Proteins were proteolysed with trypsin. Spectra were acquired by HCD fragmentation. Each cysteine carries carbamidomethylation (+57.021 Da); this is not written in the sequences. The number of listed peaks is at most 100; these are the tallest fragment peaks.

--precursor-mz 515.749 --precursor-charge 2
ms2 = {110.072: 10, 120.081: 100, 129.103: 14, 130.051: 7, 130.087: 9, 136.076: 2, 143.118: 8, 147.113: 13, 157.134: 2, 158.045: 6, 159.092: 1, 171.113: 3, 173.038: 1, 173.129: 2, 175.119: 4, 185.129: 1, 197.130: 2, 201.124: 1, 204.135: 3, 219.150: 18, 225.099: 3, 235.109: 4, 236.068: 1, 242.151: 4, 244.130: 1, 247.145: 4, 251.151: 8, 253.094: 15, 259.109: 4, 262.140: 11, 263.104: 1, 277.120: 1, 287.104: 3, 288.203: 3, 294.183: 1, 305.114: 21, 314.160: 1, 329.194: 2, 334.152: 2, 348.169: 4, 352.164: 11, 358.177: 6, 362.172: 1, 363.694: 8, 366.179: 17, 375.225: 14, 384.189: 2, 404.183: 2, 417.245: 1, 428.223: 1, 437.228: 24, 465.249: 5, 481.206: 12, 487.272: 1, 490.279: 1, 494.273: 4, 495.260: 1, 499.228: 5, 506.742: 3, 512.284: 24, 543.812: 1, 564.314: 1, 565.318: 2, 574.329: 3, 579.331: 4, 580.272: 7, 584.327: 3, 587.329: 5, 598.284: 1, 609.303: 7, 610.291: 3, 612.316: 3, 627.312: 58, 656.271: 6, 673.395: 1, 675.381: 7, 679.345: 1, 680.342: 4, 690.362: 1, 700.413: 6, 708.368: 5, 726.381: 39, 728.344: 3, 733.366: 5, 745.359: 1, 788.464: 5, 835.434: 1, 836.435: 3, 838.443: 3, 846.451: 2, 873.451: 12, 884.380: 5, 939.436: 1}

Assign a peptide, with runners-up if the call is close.
[+42.0106]-DFVDHLDK
Probability correct: 99%

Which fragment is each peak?
110.07: Imm-H, 120.08: Imm-F, 129.10: y1-H2O, 130.05: a1, 130.09: y1-NH3, 147.11: y1, 158.05: b1, 219.15: internal FV-CO, 225.10: internal DH-CO, 244.13: y2-H2O, 247.15: internal FV, 251.15: internal HL, 253.09: internal DH, 262.14: y2, 277.12: a2, 287.10: b2-H2O, 305.11: b2, 314.16: y5++, 352.16: internal VDH, 362.17: internal FVD, 363.69: y6++, 366.18: internal DHL, 375.23: y3, 404.18: b3, 428.22: y7-H2O++, 437.23: y7++, 465.25: internal VDHL, 481.21: internal DHLD, 494.27: y4-H2O, 495.26: y4-NH3, 499.23: internal FVDH, 506.74: p-H2O++, 512.28: y4, 609.30: y5-H2O, 610.29: y5-NH3, 627.31: y5, 656.27: b5, 708.37: y6-H2O, 726.38: y6, 873.45: y7, 884.38: b7

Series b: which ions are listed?
b1, b2, b3, b5 and b7.